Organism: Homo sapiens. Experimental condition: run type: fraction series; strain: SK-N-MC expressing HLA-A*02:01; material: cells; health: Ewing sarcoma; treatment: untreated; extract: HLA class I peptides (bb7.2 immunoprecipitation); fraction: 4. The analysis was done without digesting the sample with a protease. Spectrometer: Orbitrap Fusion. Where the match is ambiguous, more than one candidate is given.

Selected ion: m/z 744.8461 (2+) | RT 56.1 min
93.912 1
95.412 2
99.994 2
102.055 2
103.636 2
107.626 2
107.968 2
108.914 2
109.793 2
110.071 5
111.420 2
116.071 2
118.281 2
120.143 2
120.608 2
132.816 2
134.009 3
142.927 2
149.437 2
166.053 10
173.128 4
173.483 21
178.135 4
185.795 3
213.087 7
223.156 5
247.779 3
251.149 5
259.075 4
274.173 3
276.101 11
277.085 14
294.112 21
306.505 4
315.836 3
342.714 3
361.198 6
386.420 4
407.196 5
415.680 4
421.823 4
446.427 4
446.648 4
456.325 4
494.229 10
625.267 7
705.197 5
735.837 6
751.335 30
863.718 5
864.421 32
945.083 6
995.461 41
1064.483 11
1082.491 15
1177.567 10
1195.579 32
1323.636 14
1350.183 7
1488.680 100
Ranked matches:
1. HIQNEEIMSLQM(+15.99) | 99%
Molecular formula: C61H101N17O22S2
Error: +1.9 ppm
Intensity explained: 74%
Bonds covered: 7 of 11
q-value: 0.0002
Measured neutral mass: 1487.678 Da
Order not fixed by the main ion series: H1-I2, Q3-E6
Annotated peaks: imm. E 102.055, imm. H 110.071, y1 166.053, a2 223.156, b2 251.149, y2-H2O 276.101, y2-NH3 277.085, y2 294.112, b3-H2O 361.198, y3 407.196, y4 494.229, y5 625.267, precursor-H2O++ 735.837, b6 751.335, b7 864.421, b8 995.461, b9-H2O 1064.483, b9 1082.491, b10-H2O 1177.567, b10 1195.579, b11 1323.636, precursor 1488.680